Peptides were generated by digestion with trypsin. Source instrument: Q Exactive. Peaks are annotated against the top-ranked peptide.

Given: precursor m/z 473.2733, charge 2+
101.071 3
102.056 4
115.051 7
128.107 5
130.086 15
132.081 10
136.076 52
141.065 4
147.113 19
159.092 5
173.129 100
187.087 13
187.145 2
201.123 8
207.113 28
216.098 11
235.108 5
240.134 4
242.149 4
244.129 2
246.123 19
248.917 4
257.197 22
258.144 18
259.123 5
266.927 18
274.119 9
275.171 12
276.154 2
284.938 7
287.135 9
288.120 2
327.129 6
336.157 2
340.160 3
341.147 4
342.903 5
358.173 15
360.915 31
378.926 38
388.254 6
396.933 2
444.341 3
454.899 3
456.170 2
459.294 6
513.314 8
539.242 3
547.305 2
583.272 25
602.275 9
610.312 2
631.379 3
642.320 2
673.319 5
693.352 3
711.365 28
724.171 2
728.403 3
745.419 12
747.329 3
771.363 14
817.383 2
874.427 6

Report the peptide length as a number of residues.
Its length is 9 residues.

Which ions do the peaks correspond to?
147.113 y1 +K | 275.171 y2 +Q | 388.254 y3 +I | 459.294 y4 +A | 631.379 y6 +TA | 745.419 y7 +N | 201.123 b2 +SI | 130.086 y1-NH3 | 258.144 y2-NH3 | 173.129 a2 | 244.129 int. TAA | 287.135 int. NTA | 358.173 int. NTAA | 101.071 imm Q

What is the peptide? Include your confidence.
#1 SINTAAIQK (confidence 0.99)

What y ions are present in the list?
y1, y2, y3, y4, y6 and y7.

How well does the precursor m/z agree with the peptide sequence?
The calculated value is m/z 473.2718, and the resulting error is +3.1 ppm.

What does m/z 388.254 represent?
For m/z 388.254, the assignment is y3: the last 3 residues (IQK), charge 1+.